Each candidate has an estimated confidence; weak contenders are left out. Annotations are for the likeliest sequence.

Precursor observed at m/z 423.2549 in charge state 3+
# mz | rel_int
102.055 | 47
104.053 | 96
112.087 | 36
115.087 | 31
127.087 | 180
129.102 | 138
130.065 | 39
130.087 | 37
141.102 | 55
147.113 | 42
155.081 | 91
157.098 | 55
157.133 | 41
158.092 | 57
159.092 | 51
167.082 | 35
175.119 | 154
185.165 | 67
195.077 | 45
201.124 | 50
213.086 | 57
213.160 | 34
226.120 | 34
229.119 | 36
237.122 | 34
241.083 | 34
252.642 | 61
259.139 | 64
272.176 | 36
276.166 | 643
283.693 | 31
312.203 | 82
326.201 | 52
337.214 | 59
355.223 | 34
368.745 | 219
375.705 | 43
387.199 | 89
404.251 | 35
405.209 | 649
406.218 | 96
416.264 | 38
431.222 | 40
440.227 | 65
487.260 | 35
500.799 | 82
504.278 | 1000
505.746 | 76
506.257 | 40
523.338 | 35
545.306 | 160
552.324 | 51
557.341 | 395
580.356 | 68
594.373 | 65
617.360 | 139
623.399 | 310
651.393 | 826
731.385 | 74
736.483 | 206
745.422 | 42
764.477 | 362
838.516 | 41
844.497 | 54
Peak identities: y1 +R (175.119), y2 +T (276.166), y3 +E (405.209), y4 +V (504.278), y4++ (252.642), y5 +I (617.360), y7 +GA (745.422), y8 +V (844.497), y9++ +R (500.799), y10++ +L (557.341), b2 +GP (155.081), b5 +LRV (523.338), b6 +G (580.356), b7 +A (651.393), b7++ (326.201), b8 +I (764.477), y1-NH3 (158.092), y2-NH3 (259.139), y3-H2O (387.199), a2 (127.087), a7 (623.399), a8 (736.483), internal VG-CO (129.102), internal VG (157.098), internal IV-CO (185.165), internal VE-CO (201.124), internal IV (213.160), internal VE (229.119), internal PLRVGA (594.373), immonium E (102.055), immonium R-NH3 (112.087)
ID: GPLRVGAIVETR
ID confidence: confident
Modifications: none
Calculated mass: 1266.7408 Da
Explained intensity: 76%
Bond coverage: 10 of 11
Species: Homo sapiens
Observed mass: 1266.743 Da
Order not fixed by the main ion series: G1-P2

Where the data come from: The sample under study is from Homo sapiens. The sample: strain: U2OS; treatment: untreated; time: 0 h; extract: His10-SUMO-2 conjugate purification (denaturing). Digested with trypsin. Precursors were fragmented using HCD.